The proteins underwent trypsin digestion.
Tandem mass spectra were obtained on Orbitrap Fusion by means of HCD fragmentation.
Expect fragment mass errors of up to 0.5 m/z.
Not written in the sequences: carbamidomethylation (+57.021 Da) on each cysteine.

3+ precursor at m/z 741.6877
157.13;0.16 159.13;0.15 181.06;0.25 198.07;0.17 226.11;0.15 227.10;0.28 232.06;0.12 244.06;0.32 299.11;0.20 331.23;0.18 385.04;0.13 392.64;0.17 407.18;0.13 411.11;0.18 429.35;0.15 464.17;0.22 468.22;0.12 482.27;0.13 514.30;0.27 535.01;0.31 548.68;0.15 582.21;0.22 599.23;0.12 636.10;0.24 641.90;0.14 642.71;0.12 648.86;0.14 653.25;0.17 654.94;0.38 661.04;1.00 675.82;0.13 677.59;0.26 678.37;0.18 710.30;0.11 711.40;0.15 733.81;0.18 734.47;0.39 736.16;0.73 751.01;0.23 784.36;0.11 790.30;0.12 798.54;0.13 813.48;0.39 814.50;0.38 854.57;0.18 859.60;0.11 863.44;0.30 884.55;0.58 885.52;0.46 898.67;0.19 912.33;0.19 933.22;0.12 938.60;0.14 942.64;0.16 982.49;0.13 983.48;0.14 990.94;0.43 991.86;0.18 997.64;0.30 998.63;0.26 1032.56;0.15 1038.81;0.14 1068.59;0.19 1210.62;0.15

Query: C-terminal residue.
R (arginine).

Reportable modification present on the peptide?
No, none to report.

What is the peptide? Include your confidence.
QDPSAEEIADVAIACANHVGR
Probability correct: 0.99

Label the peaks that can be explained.
226.11: b2-H2O
227.10: b2-NH3
232.06: y2
244.06: b2
331.23: y3
468.22: y4
482.27: b5-NH3
535.01: y10 2+
582.21: y5
641.90: y12 2+
653.25: y6
661.04: y19 3+
677.59: y13 2+
733.81: y14 2+
736.16: parent-H2O 3+
798.54: y15 2+
813.48: y7
884.55: y8
898.67: y17 2+
990.94: y19 2+
997.64: y9
1068.59: y10

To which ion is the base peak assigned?
The peak at m/z 661.04 comes from y19 3+, that is, the last 19 residues (PSAEEIADVAIACANHVGR), charge 3+.

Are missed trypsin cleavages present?
None were missed.

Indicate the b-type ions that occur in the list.
b2.